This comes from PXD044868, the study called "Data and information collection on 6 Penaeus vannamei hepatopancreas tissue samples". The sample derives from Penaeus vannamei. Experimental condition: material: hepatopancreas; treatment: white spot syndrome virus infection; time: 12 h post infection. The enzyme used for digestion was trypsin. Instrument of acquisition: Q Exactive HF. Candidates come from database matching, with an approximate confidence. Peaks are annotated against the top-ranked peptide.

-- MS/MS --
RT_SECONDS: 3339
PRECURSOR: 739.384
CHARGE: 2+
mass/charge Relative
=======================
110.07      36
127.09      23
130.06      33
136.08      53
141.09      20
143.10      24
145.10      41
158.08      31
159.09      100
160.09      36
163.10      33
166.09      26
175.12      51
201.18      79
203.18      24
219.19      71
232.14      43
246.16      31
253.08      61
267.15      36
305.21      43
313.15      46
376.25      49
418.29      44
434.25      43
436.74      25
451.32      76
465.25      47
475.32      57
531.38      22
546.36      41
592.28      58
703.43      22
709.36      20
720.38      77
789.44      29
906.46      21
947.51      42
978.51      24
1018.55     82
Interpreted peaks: 166.09 y1+ +F, 313.15 y2+ +F, 376.25 b1+ +(+304.21)-A, 475.32 b2+ +V, 546.36 b3+ +A, 789.44 b5+ +NE, 947.51 b7+ +TG, 1018.55 b8+ +A, 305.21 cleaved tag
Possible sequences:
#1 (+304.21)-AVANETGAFFF - 99%
Molecular formula: C63[13C]7H100N15[15N]O19
Theoretical neutral mass: 1476.7556 Da
Share of listed intensity explained: 24%
Cleavages seen: 8 of 10
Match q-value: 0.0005